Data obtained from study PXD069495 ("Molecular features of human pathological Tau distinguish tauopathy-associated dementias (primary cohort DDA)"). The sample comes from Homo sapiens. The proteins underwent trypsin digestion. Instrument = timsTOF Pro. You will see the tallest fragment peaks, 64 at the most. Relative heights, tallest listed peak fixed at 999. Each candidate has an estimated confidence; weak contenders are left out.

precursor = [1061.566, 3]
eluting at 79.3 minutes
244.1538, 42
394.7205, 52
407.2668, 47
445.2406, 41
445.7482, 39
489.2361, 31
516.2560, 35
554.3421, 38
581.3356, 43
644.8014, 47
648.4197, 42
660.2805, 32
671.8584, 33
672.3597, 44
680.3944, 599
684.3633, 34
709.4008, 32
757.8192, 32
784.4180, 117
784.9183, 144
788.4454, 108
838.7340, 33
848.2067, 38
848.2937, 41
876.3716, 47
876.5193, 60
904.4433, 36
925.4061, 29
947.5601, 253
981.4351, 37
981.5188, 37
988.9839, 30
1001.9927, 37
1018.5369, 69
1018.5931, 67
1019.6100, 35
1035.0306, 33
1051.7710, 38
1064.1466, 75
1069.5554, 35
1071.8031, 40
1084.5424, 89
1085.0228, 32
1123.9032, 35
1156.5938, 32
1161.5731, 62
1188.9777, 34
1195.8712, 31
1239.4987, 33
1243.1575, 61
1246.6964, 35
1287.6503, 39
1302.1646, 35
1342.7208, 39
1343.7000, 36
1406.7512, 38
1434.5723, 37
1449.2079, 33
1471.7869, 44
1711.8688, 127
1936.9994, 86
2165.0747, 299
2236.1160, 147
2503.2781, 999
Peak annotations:
- y7, 788.45
- y7^2, 394.72
- y8^2, 445.24
- y9, 1018.54
- y12, 1342.72
- y12^2, 671.86
- y14^2, 784.42
- y16, 1711.87
- y18, 1937.00
- y20, 2165.07
- y21, 2236.12
- y24, 2503.28
- y27^2, 1406.75
- b5, 581.34
- b6, 680.39
- b8, 876.52
- b9, 947.56
- b10, 1018.59
- b12, 1246.70
- b14, 1471.79
- y24-18^2, 1243.16
- int(PLVP), 407.27
- y12^2 isotope, 672.36
- y14^2 isotope, 784.92
Best hit: LQEPLVPVAAPMPQSGPQPNLETPPQPPPR
Probability correct: 90%
Alternatives: nothing close
Mods: none
Formula: C143H228N38O42S
Intensity explained: 70%
From protein: Synaptojanin-1 (SYNJ1, O43426)
Neutral mass: 3181.676 Da